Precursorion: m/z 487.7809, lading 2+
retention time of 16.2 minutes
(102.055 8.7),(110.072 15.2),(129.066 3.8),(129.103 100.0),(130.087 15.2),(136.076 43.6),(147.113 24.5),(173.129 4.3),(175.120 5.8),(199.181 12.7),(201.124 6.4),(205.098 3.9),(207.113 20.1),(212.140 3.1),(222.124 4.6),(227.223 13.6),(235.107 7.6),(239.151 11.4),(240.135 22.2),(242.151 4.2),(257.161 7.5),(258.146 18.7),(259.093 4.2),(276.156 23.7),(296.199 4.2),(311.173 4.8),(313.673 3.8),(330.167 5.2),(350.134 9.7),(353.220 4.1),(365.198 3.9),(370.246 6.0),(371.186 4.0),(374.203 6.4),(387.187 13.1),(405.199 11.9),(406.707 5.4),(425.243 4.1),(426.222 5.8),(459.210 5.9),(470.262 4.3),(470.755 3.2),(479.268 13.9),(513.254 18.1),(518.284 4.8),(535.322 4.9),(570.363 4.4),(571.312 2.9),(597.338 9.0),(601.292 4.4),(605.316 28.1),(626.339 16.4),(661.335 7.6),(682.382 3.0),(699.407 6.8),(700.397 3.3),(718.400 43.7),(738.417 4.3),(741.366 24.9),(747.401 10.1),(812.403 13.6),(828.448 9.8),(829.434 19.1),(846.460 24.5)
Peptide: KQISIEEK
Assignment confidence: 99%
Explained intensity: 59%
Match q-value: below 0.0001
Source protein: Flotillin-2a (flot2a, Q98TZ8)
Residues: 266-273
Taxon: Danio rerio
Precursor neutral mass: 973.547 Da
Stretches of unproven order: none
Identified fragments: 102.055 [immonium E]; 129.103 [y1-H2O]; 130.087 [y1-NH3]; 147.113 [y1]; 173.129 [internal IS-CO]; 201.124 [internal IS]; 239.151 [b2-H2O]; 240.135 [b2-NH3]; 242.151 [internal QI]; 257.161 [b2]; 258.146 [y2-H2O]; 259.093 [internal EE]; 276.156 [y2]; 330.167 [internal SIE]; 353.220 [b3-NH3]; 370.246 [b3]; 387.187 [y3-H2O]; 405.199 [y3]; 459.210 [internal SIEE]; 479.268 [p-NH3++]; 518.284 [y4]; 570.363 [b5]; 605.316 [y5]; 682.382 [b6-NH3]; 699.407 [b6]; 718.400 [y6]; 828.448 [b7]; 829.434 [y7-NH3]; 846.460 [y7]
Likely also present: YADLSHNR [z=2] - 175.120 [y1]; 235.107 [b2]; 350.134 [b3]; 426.222 [y3]; 513.254 [y4]; 626.339 [y5]; 741.366 [y6]; 812.403 [y7]

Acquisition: Sample source (organism): Danio rerio. The proteins had been digested by trypsin. The method of fragmentation was HCD.